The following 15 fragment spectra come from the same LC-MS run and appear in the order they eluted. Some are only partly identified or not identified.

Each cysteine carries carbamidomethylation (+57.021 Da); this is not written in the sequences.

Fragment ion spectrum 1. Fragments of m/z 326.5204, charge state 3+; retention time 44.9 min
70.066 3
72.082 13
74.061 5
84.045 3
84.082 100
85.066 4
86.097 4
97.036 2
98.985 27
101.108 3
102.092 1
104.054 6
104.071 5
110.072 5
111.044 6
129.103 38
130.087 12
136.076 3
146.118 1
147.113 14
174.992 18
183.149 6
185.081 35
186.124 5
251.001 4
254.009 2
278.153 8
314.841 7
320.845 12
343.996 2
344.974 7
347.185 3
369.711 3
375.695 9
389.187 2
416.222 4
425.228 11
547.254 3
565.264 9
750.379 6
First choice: KVGKGTEMK (99%)
Fragment assignments: 147.113 = y1 | 74.061 = y1 2+ | 278.153 = y2 | 565.264 = y5 | 347.185 = y6 2+ | 750.379 = y7 | 375.695 = y7 2+ | 425.228 = y8 2+ | 416.222 = b8 2+ | 129.103 = y1-H2O | 130.087 = y1-NH3 | 389.187 = y3-H2O | 547.254 = y5-H2O | 101.108 = a1 | 320.845 = prec-NH3 3+ | 72.082 = immonium V | 84.045 = immonium E-H2O | 84.082 = immonium K-NH3 | 104.054 = immonium M

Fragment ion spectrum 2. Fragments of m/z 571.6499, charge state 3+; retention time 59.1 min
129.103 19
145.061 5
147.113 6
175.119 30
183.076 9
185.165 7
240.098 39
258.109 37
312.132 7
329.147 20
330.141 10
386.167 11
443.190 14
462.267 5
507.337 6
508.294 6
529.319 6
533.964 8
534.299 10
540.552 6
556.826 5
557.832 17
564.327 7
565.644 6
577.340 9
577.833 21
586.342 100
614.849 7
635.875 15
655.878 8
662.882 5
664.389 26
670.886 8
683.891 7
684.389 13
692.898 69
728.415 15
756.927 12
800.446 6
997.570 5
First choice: (ac)-ASGAGGVGGGGGGKIRTRR (99%)
Fragment assignments: 175.119 = y1 | 529.319 = y10 2+ | 557.832 = y11 2+ | 586.342 = y12 2+ | 635.875 = y13 2+ | 664.389 = y14 2+ | 692.898 = y15 2+ | 728.415 = y16 2+ | 756.927 = y17 2+ | 800.446 = y18 2+ | 533.964 = y18 3+ | 258.109 = b3 | 329.147 = b4 | 386.167 = b5 | 443.190 = b6 | 577.340 = y12-H2O 2+ | 577.833 = y12-NH3 2+ | 655.878 = y14-NH3 2+ | 683.891 = y15-H2O 2+ | 684.389 = y15-NH3 2+ | 183.076 = b2-H2O | 240.098 = b3-H2O | 565.644 = prec-H2O 3+ | 145.061 = SG internal | 534.299 = y18 3+ M+1

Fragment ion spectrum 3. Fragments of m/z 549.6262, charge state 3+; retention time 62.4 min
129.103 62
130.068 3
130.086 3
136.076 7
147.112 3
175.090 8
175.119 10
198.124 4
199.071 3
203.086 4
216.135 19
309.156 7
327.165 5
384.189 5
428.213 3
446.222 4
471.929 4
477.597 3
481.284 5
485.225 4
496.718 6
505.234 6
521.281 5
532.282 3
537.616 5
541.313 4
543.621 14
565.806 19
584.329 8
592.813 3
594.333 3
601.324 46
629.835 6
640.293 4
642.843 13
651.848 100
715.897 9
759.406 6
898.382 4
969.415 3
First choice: (ac)-SSKTASTNNIAQARR (90%)
Fragment assignments: 175.119 = y1 | 565.806 = y10 2+ | 601.324 = y11 2+ | 651.848 = y12 2+ | 715.897 = y13 2+ | 477.597 = y13 3+ | 759.406 = y14 2+ | 446.222 = b4 | 584.329 = y5-NH3 | 592.813 = y11-NH3 2+ | 642.843 = y12-H2O 2+ | 199.071 = b2-H2O | 327.165 = b3-H2O | 428.213 = b4-H2O | 543.621 = prec-H2O 3+ | 198.124 = SK-H2O internal | 216.135 = SK internal

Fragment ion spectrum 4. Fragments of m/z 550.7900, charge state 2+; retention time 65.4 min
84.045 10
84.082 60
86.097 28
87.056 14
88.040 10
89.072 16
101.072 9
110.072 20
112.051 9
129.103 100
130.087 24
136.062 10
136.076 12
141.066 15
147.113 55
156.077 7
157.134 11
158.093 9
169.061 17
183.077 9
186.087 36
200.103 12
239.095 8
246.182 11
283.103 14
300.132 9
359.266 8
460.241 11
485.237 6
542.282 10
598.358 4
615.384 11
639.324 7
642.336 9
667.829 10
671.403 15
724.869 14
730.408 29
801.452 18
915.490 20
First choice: ANNADQQLVK (99%)
Fragment assignments: 147.113 = y1 | 246.182 = y2 | 359.266 = y3 | 615.384 = y5 | 730.408 = y6 | 801.452 = y7 | 915.490 = y8 | 186.087 = b2 | 300.132 = b3 | 129.103 = y1-H2O | 130.087 = y1-NH3 | 598.358 = y5-NH3 | 169.061 = b2-NH3 | 283.103 = b3-NH3 | 158.093 = a2 | 485.237 = DQQL internal | 84.045 = immonium Q-NH3 | 84.082 = immonium K-NH3 | 86.097 = immonium L/I | 87.056 = immonium N | 88.040 = immonium D | 101.072 = immonium Q

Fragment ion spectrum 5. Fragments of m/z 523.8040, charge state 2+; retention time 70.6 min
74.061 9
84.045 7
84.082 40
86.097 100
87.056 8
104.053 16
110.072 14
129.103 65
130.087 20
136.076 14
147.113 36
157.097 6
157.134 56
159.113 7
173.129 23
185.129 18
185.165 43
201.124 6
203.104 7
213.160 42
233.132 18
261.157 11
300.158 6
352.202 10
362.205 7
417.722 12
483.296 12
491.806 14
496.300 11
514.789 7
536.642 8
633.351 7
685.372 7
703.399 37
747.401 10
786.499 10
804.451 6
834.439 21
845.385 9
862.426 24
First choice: IVMEVTLNK (90%)
Fragment assignments: 147.113 = y1 | 261.157 = y2 | 703.399 = y6 | 352.202 = y6 2+ | 834.439 = y7 | 417.722 = y7 2+ | 213.160 = b2 | 129.103 = y1-H2O | 130.087 = y1-NH3 | 185.165 = a2 | 173.129 = VT-CO internal | 201.124 = VT internal | 74.061 = immonium T | 84.045 = immonium E-H2O | 84.082 = immonium K-NH3 | 86.097 = immonium L/I | 87.056 = immonium N | 104.053 = immonium M

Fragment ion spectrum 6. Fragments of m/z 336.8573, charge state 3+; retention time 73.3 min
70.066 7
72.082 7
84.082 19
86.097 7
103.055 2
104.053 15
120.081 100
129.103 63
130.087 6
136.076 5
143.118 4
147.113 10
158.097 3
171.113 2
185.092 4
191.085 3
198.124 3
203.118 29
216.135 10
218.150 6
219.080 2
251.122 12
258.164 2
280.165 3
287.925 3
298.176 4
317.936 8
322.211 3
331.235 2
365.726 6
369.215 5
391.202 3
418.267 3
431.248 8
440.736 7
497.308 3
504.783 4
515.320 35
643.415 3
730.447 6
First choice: FMSKPSIAK (99%)
Fragment assignments: 147.113 = y1 | 218.150 = y2 | 331.235 = y3 | 418.267 = y4 | 515.320 = y5 | 258.164 = y5 2+ | 643.415 = y6 | 322.211 = y6 2+ | 730.447 = y7 | 365.726 = y7 2+ | 431.248 = y8 2+ | 129.103 = y1-H2O | 130.087 = y1-NH3 | 497.308 = y5-H2O | 251.122 = a2 | 504.783 = prec 2+ | 185.092 = PS internal | 191.085 = MS-CO internal | 198.124 = SK-H2O internal | 216.135 = SK internal | 219.080 = MS internal | 280.165 = PSI-H2O internal | 298.176 = PSI internal | 369.215 = PSIA internal | 70.066 = immonium P | 84.082 = immonium K-NH3 | 86.097 = immonium L/I | 104.053 = immonium M | 120.081 = immonium F

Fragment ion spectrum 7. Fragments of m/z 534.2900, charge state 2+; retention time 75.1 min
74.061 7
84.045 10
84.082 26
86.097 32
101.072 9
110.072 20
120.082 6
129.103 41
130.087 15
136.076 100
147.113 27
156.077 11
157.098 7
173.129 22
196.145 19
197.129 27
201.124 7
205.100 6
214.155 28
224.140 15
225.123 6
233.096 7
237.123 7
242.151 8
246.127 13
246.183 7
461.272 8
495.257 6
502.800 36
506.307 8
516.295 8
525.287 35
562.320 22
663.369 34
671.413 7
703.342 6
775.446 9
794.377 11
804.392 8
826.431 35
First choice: QLYTTNTVK (99%)
Fragment assignments: 147.113 = y1 | 246.183 = y2 | 461.272 = y4 | 562.320 = y5 | 663.369 = y6 | 826.431 = y7 | 242.151 = b2 | 129.103 = y1-H2O | 130.087 = y1-NH3 | 224.140 = b2-H2O | 225.123 = b2-NH3 | 703.342 = b6-H2O | 804.392 = b7-H2O | 101.072 = a1 | 214.155 = a2 | 525.287 = prec-H2O 2+ | 173.129 = TV-CO internal | 201.124 = TV internal | 74.061 = immonium T | 84.045 = immonium Q-NH3 | 84.082 = immonium K-NH3 | 86.097 = immonium L/I | 136.076 = immonium Y

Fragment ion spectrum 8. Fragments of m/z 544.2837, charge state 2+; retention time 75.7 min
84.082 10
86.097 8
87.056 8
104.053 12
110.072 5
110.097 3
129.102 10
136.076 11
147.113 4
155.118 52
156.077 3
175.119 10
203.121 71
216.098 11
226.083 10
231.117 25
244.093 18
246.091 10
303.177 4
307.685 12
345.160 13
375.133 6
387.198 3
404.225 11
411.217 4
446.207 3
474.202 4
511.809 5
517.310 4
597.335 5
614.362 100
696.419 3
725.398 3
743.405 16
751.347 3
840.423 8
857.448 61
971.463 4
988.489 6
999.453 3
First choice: VMNEPITQR (99%)
Fragment assignments: 175.119 = y1 | 303.177 = y2 | 404.225 = y3 | 517.310 = y4 | 614.362 = y5 | 307.685 = y5 2+ | 743.405 = y6 | 857.448 = y7 | 988.489 = y8 | 231.117 = b2 | 345.160 = b3 | 474.202 = b4 | 387.198 = y3-NH3 | 597.335 = y5-NH3 | 725.398 = y6-H2O | 840.423 = y7-NH3 | 971.463 = y8-NH3 | 203.121 = a2 | 446.207 = a4 | 216.098 = NE-CO internal | 226.083 = NE-H2O internal | 244.093 = NE internal | 246.091 = MN internal | 375.133 = MNE internal | 86.097 = immonium L/I | 87.056 = immonium N | 104.053 = immonium M

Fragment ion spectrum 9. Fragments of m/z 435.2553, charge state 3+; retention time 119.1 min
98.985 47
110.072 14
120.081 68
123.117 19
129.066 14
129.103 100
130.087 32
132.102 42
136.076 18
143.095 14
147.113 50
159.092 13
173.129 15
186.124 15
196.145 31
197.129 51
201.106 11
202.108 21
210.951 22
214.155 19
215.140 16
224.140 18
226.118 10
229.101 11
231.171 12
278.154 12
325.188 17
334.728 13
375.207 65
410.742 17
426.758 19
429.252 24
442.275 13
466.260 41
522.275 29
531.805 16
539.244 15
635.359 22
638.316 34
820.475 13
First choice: QIIEGKLFPMK (99%)
Fragment assignments: 147.113 = y1 | 278.154 = y2 | 375.207 = y3 | 522.275 = y4 | 635.359 = y5 | 820.475 = y7 | 410.742 = y7 2+ | 531.805 = y9 2+ | 129.103 = y1-H2O | 130.087 = y1-NH3 | 224.140 = b2-H2O | 214.155 = a2 | 429.252 = prec-H2O 3+ | 186.124 = GK internal | 201.106 = PM-CO internal | 229.101 = PM internal | 120.081 = immonium F

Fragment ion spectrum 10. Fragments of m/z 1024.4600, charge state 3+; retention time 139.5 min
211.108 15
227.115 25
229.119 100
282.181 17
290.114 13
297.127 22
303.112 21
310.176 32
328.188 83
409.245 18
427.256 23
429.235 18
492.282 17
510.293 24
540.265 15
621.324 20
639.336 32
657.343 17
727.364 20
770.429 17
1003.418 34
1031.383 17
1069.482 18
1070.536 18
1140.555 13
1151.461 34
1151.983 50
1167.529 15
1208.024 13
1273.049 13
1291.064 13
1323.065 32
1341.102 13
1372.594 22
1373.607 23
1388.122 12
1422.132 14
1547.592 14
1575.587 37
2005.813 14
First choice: EVVVTEIPKEEKDPGMGAMGGM(ox)GGGMGGGMF (40%) or EVVVTEIPKEEKDPGMGAMGGMGGGM(ox)GGGMF (35%) or EVVVTEIPKEEKDPGMGAM(ox)GGMGGGMGGGMF (10%) or EVVVTEIPKEEKDPGM(ox)GAMGGMGGGMGGGMF (5%)
Fragment assignments, assuming the first: 297.127 = y2 | 1031.383 = y12 | 1575.587 = y18 | 1208.024 = y25 2+ | 1323.065 = y27 2+ | 1372.594 = y28 2+ | 1422.132 = y29 2+ | 229.119 = b2 | 328.188 = b3 | 427.256 = b4 | 657.343 = b6 | 770.429 = b7 | 1388.122 = b29 2+ | 1291.064 = y27-CH4SO 2+ | 211.108 = b2-H2O | 310.176 = b3-H2O | 409.245 = b4-H2O | 510.293 = b5-H2O | 639.336 = b6-H2O | 303.112 = GGGM internal | 429.235 = VVTE internal | 727.364 = PKEEKD internal

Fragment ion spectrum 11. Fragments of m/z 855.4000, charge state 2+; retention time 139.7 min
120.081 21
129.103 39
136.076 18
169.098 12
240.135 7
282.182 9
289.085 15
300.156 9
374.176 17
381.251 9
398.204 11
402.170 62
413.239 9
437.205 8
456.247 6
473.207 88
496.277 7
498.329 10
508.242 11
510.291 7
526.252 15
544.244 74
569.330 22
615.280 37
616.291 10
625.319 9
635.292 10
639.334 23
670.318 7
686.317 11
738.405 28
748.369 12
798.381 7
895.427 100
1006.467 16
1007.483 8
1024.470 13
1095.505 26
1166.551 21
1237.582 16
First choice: (ac)-MDLAAAAEPGAGSQHLE (99%)
Fragment assignments: 398.204 = y3 | 670.318 = y6 | 798.381 = y8 | 895.427 = y9 | 1024.470 = y10 | 1095.505 = y11 | 1166.551 = y12 | 1237.582 = y13 | 289.085 = b2 | 402.170 = b3 | 473.207 = b4 | 544.244 = b5 | 615.280 = b6 | 686.317 = b7 | 1006.467 = y10-H2O | 374.176 = a3 | 300.156 = DLA internal

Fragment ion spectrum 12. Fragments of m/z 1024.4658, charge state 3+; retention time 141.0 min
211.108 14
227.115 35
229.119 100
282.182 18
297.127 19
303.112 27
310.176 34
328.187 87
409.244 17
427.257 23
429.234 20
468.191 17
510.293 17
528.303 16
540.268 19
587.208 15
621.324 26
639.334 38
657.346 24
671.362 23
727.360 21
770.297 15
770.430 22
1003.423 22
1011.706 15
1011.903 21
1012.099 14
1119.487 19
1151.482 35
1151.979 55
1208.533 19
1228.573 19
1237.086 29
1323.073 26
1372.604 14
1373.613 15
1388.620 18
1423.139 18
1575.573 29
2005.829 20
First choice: EVVVTEIPKEEKDPGMGAM(ox)GGMGGGMGGGMF (35%) or EVVVTEIPKEEKDPGM(ox)GAMGGMGGGMGGGMF (30%) or EVVVTEIPKEEKDPGMGAMGGM(ox)GGGMGGGMF (25%)
Fragment assignments, assuming the first: 297.127 = y2 | 468.191 = y5 | 770.297 = y9 | 1151.482 = y24 2+ | 1323.073 = y27 2+ | 1372.604 = y28 2+ | 229.119 = b2 | 328.187 = b3 | 427.257 = b4 | 528.303 = b5 | 657.346 = b6 | 770.430 = b7 | 1237.086 = b25 2+ | 211.108 = b2-H2O | 310.176 = b3-H2O | 409.244 = b4-H2O | 510.293 = b5-H2O | 639.334 = b6-H2O | 1228.573 = b25-NH3 2+ | 303.112 = GGMG internal | 429.234 = VVTE internal | 727.360 = PKEEKD internal | 1151.979 = y24 2+ M+1

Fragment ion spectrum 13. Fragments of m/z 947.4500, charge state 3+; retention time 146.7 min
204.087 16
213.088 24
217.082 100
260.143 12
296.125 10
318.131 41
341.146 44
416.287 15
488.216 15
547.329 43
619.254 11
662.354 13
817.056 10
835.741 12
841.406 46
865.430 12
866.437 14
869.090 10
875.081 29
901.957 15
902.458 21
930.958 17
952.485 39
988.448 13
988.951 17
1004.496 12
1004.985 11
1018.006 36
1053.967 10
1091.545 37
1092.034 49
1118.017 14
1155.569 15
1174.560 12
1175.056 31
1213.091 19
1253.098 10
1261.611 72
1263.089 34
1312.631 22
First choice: SETPDQFMTADETRNLQNVDMKIGV picked at isotope +1 (90%)
Fragment assignments: 416.287 = y4 | 547.329 = y5 | 662.354 = y6 | 866.437 = y15 2+ | 901.957 = y16 2+ | 952.485 = y17 2+ | 1018.006 = y18 2+ | 1091.545 = y19 2+ | 1155.569 = y20 2+ | 1213.091 = y21 2+ | 1261.611 = y22 2+ | 841.406 = y22 3+ | 217.082 = b2 | 318.131 = b3 | 1253.098 = y22-NH3 2+ | 213.088 = PD internal | 260.143 = MK internal | 341.146 = PDQ internal | 488.216 = PDQF internal | 619.254 = PDQFM internal | 902.458 = y16 2+ M+1

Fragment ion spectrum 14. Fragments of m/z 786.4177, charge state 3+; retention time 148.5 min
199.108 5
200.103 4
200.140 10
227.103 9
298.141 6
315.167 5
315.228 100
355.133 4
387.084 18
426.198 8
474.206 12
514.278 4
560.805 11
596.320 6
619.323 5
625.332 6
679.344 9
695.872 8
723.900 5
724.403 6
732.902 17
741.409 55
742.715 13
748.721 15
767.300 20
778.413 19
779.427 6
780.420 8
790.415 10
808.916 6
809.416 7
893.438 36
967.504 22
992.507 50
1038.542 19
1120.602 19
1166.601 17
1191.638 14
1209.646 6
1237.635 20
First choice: (ac)-AMLRVQPEAQAKVDVFREDL (99%)
Fragment assignments: 679.344 = y5 | 778.413 = y6 | 893.438 = y7 | 992.507 = y8 | 1120.602 = y9 | 560.805 = y9 2+ | 1191.638 = y10 | 596.320 = y10 2+ | 695.872 = y12 2+ | 808.916 = y14 2+ | 514.278 = b4 | 741.409 = b6 | 967.504 = b8 | 1038.542 = b9 | 1166.601 = b10 | 1237.635 = b11 | 619.323 = b11 2+ | 732.902 = b13 2+ | 790.415 = b14 2+ | 723.900 = b13-H2O 2+ | 1209.646 = a11 | 780.420 = prec-H2O 3+ | 199.108 = PE-CO internal | 200.103 = AQ internal | 200.140 = AK internal | 227.103 = PE internal | 298.141 = PEA internal | 426.198 = QPEA internal | 625.332 = PEAQAK internal | 724.403 = b13-H2O 2+ M+1 | 809.416 = y14 2+ M+1

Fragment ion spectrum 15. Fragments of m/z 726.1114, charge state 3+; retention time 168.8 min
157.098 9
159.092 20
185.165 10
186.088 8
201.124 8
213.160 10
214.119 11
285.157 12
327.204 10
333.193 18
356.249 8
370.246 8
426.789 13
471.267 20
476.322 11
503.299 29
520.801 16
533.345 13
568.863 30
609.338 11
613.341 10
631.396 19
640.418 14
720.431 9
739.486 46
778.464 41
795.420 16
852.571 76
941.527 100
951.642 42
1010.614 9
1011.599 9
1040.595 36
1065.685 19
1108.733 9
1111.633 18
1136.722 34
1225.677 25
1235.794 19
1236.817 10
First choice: GVLTRLVLVNAVYFKGLWK (90%)
Fragment assignments: 333.193 = y2 | 503.299 = y4 | 631.396 = y5 | 778.464 = y6 | 941.527 = y7 | 471.267 = y7 2+ | 1040.595 = y8 | 520.801 = y8 2+ | 1111.633 = y9 | 1225.677 = y10 | 613.341 = y10 2+ | 1010.614 = y17 2+ | 157.098 = b2 | 640.418 = b6 | 739.486 = b7 | 370.246 = b7 2+ | 852.571 = b8 | 426.789 = b8 2+ | 951.642 = b9 | 476.322 = b9 2+ | 1065.685 = b10 | 533.345 = b10 2+ | 1136.722 = b11 | 568.863 = b11 2+ | 1235.794 = b12 | 720.431 = prec-NH3 3+ | 185.165 = VL-CO internal | 186.088 = NA internal | 213.160 = VL internal | 214.119 = VN internal | 285.157 = VNA internal | 327.204 = LVN internal | 159.092 = immonium W

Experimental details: The analysed material came from Homo sapiens. Conditions of this sample: material: glioblastoma cell line cells. The method of fragmentation was HCD.